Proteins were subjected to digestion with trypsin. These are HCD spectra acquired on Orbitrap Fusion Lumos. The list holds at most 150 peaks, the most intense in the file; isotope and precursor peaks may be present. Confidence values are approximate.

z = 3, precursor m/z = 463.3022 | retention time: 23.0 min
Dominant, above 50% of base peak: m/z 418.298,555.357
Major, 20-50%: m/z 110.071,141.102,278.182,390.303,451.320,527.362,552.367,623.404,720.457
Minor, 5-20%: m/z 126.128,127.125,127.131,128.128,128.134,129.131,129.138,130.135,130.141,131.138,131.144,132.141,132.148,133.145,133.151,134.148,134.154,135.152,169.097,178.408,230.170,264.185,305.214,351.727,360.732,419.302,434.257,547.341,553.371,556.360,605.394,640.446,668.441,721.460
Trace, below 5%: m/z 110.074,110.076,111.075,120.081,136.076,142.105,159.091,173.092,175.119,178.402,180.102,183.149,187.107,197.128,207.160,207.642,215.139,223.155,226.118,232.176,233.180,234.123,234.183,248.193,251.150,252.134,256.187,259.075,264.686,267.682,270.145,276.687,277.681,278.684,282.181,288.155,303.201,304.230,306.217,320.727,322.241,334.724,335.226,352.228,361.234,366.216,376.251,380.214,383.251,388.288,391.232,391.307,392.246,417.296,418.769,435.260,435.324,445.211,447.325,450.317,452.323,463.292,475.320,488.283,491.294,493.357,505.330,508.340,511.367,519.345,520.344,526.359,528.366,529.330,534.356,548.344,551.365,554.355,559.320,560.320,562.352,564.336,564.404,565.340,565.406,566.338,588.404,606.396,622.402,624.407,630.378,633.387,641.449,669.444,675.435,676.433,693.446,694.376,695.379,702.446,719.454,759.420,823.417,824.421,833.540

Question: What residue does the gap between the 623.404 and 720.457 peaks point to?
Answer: The spacing comes out at 97.053. That corresponds to proline (P), residue mass 97.053.

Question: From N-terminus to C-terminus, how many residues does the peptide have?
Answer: Number of residues: 7.

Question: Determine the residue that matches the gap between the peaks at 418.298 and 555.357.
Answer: gap=137.059; residue=histidine (H); residue mass=137.059

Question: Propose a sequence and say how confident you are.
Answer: (+304.21)-IHLPATK(+304.21)
Reliability: very strong

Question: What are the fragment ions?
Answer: 110.07 imm. H, 111.08 imm. H M+1, 126.13 reporter ion, 127.13 reporter ion, 127.13 reporter ion, 128.13 reporter ion, 128.13 reporter ion, 129.13 reporter ion, 129.14 reporter ion, 130.14 reporter ion, 130.14 reporter ion, 131.14 reporter ion, 131.14 reporter ion, 132.14 reporter ion, 132.15 reporter ion, 133.15 reporter ion, 133.15 reporter ion, 134.15 reporter ion, 134.15 reporter ion, 135.15 reporter ion, 141.10 int PA-CO, 142.11 int PA-CO M+1, 169.10 int PA, 173.09 int AT, 223.16 int HL-CO, 251.15 int HL, 252.13 int PAT-H2O, 267.68 y2-H2O++, 270.15 int PAT, 276.69 y2++, 278.18 b2++, 278.68 b2++ M+1, 282.18 int LPA, 303.20 y3-H2O++, 305.21 intact tag, 306.22 intact tag M+1, 334.72 b3++, 335.23 b3++ M+1, 351.73 y4-H2O++, 352.23 y4-H2O++ M+1, 360.73 y4++, 361.23 y4++ M+1, 383.25 b4++, 390.30 a1, 391.31 a1 M+1, 418.30 b1, 418.77 b5++, 419.30 b1 M+1, 451.32 y1, 452.32 y1 M+1, 527.36 a2, 528.37 a2 M+1, 534.36 y2-H2O, 552.37 y2, 553.37 y2 M+1, 555.36 b2, 556.36 b2 M+1, 605.39 y3-H2O, 606.40 y3-H2O M+1, 623.40 y3, 624.41 y3 M+1, 640.45 a3, 641.45 a3 M+1, 668.44 b3, 669.44 b3 M+1, 702.45 y4-H2O, 720.46 y4, 721.46 y4 M+1, 833.54 y5

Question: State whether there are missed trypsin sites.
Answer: No.

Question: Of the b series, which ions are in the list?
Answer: b1, b2, b3, b4 and b5.